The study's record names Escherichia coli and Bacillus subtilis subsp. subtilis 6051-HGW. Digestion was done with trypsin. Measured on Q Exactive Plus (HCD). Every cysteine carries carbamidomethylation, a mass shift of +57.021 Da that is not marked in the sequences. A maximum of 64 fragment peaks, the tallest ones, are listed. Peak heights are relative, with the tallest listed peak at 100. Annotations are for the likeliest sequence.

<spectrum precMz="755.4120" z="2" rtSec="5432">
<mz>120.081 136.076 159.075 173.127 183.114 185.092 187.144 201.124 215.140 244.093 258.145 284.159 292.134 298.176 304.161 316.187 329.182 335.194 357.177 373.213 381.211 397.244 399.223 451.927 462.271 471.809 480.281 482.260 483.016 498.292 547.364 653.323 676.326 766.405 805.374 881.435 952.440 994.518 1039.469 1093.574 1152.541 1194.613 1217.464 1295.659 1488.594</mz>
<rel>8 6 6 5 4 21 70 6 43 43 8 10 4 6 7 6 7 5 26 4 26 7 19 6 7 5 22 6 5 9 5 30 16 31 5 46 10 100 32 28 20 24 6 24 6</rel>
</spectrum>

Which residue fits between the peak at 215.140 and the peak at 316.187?
Difference 101.047, in line with threonine (T) (residue mass 101.048).

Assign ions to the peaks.
mz,ion
994.518,y9+
187.144,a2+
881.435,y8+
215.140,b2+
766.405,y7+
653.323,y6+
1093.574,y10+
1194.613,y11+
1295.659,y12+
399.223,b4-H2O+
498.292,b5-H2O+
120.081,F immonium
298.176,b3-H2O+
201.124,int(TV)
482.260,y4+
316.187,b3+
173.127,int(TV-CO)
335.194,y3+
183.114,int(TV-H2O)

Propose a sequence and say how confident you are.
* TLTTVIDIGNFSTK, almost certain, 99%

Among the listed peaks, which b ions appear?
b2 and b3.

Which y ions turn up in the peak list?
y3, y4, y6, y7, y8, y9, y10, y11 and y12.